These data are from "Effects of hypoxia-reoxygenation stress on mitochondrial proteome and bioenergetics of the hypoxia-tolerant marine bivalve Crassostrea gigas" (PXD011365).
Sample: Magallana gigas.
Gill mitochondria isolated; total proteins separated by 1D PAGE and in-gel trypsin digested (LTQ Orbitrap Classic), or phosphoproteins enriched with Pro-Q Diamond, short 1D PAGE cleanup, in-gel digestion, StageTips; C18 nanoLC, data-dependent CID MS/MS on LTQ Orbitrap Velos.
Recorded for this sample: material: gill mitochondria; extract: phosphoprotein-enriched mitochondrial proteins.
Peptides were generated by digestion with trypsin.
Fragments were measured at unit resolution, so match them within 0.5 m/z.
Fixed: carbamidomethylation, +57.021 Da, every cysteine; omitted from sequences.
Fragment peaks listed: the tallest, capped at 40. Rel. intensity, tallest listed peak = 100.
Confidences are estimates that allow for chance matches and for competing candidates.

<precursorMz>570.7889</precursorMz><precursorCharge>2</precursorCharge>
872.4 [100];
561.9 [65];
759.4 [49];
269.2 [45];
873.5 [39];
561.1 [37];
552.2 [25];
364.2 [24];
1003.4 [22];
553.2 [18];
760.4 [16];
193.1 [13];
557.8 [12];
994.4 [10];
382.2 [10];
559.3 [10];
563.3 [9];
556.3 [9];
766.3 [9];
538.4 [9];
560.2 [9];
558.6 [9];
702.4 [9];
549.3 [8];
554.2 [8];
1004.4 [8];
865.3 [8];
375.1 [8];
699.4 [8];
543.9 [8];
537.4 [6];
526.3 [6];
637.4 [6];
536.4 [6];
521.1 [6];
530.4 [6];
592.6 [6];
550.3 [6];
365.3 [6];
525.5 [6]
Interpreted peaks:
mz,ion
375.1,y3
702.4,y6
759.4,y7
872.4,y8
1003.4,y9
269.2,b2
382.2,b3
536.4,b5
637.4,b6
766.3,b7
865.3,b8
994.4,b9
364.2,b3-18
561.9,parent-18^2+
365.3,b3-18 isotope
760.4,y7 isotope
873.5,y8 isotope
1004.4,y9 isotope
Candidate: HMLGPTEVEK
Confidence: confident
Alternatives: none close
Mods: none | Monoisotopic mass: 1139.5645 Da | Precursor mass error: -1.1 ppm | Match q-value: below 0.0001 | Order not fixed by the main ion series: none